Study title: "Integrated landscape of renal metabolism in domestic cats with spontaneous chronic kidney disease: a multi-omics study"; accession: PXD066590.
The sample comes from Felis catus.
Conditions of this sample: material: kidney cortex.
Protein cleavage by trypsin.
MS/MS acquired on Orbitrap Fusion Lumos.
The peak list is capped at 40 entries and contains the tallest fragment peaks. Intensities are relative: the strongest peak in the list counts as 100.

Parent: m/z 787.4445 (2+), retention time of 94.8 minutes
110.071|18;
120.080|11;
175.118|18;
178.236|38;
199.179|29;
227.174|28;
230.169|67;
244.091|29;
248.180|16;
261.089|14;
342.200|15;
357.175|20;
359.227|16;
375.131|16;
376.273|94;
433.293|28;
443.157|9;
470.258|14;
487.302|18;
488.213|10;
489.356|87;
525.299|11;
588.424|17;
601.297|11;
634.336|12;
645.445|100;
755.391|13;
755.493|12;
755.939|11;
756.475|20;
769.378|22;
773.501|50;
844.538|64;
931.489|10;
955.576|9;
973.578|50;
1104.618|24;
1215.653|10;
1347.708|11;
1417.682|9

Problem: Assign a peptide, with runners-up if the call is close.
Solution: LLDQMEAQGVIK(tmt)
How sure: very high, 99%

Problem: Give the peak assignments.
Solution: 645.45 -> y4, 376.27 -> y1, 489.36 -> y2, 230.17 -> cleaved tag, 844.54 -> y6, 773.50 -> y5, 973.58 -> y7, 244.09 -> internal DQ, 199.18 -> a2, 227.17 -> b2, 1104.62 -> y8, 756.48 -> y5-NH3, 357.18 -> internal LDQ, 588.42 -> y3, 375.13 -> internal DQM, 342.20 -> b3, 470.26 -> b4, 261.09 -> internal ME, 601.30 -> b5, 1347.71 -> y10, 1215.65 -> y9-NH3, 488.21 -> internal LDQM, 955.58 -> y7-H2O

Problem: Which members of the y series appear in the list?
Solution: y1, y2, y3, y4, y5, y6, y7, y8 and y10.

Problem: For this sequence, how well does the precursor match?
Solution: Taking 787.4447 as the calculated m/z, the error equals -0.2 ppm.